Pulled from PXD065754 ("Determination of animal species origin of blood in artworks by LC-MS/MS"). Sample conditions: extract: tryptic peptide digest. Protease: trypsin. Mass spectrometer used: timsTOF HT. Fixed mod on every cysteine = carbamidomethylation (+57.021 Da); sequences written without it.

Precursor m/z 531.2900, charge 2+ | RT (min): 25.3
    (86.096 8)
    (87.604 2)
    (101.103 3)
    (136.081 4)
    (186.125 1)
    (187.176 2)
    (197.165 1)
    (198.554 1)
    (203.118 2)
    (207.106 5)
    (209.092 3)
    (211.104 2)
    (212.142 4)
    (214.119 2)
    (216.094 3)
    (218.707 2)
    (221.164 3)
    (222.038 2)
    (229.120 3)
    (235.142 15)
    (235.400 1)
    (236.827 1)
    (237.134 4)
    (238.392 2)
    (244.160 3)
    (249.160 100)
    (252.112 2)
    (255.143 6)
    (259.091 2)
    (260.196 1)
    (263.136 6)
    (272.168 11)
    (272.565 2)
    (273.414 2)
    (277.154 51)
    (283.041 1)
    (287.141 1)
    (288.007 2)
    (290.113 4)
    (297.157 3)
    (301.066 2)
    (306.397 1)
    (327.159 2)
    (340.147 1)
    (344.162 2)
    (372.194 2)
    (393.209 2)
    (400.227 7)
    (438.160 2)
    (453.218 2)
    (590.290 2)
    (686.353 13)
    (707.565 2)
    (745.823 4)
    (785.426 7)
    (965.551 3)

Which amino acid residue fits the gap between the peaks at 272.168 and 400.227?
Spacing 128.059 -> glutamine (Q), residue mass 128.059.

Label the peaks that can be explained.
- 249.160: a2+
- 277.154: b2+
- 235.142: int(YV-CO)
- 686.353: y6+
- 272.168: y2+
- 86.096: immonium L/I
- 785.426: y7+
- 400.227: y3+
- 255.143: y2-NH3+
- 263.136: int(YV)
- 393.209: y7++

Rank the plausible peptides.
IYVASQQPR, probability 0.95